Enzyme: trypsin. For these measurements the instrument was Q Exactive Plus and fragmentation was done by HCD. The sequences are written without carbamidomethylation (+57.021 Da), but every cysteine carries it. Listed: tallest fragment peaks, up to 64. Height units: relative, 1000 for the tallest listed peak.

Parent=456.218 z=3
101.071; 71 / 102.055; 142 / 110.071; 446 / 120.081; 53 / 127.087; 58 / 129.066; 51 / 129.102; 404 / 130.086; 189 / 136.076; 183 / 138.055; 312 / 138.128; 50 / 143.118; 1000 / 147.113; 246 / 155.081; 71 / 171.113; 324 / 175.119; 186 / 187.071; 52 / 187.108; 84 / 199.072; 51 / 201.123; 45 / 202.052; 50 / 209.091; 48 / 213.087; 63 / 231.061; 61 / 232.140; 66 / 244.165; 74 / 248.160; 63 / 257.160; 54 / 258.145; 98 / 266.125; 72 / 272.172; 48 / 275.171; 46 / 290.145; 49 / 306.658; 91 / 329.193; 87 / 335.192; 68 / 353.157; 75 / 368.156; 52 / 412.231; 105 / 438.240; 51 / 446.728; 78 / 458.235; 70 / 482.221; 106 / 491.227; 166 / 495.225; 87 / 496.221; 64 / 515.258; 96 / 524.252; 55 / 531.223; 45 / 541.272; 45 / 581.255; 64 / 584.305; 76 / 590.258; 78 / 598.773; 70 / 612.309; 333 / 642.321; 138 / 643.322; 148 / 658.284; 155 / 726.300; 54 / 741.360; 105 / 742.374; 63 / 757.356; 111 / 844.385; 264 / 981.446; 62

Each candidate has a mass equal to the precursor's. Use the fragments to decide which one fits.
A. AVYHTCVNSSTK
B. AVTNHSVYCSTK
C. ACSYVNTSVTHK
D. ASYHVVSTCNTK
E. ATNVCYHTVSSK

Answer B: AVTNHSVYCSTK. b and y ion matches: 5 for A, 11 for B, 1 for C, 2 for D and 3 for E.

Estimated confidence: 0.99
What each peak is: 110.071 -> immonium H, 129.102 -> y1-H2O, 130.086 -> y1-NH3, 136.076 -> immonium Y, 143.118 -> a2, 147.113 -> y1, 171.113 -> b2, 187.108 -> SV internal, 201.123 -> VT internal, 244.165 -> a3, 248.160 -> y2, 335.192 -> y3, 353.157 -> TNH internal, 482.221 -> y8-H2O^2+, 491.227 -> y8^2+, 495.225 -> y4, 590.258 -> y10-NH3^2+, 598.773 -> y10^2+, 658.284 -> y5, 757.356 -> y6, 844.385 -> y7, 981.446 -> y8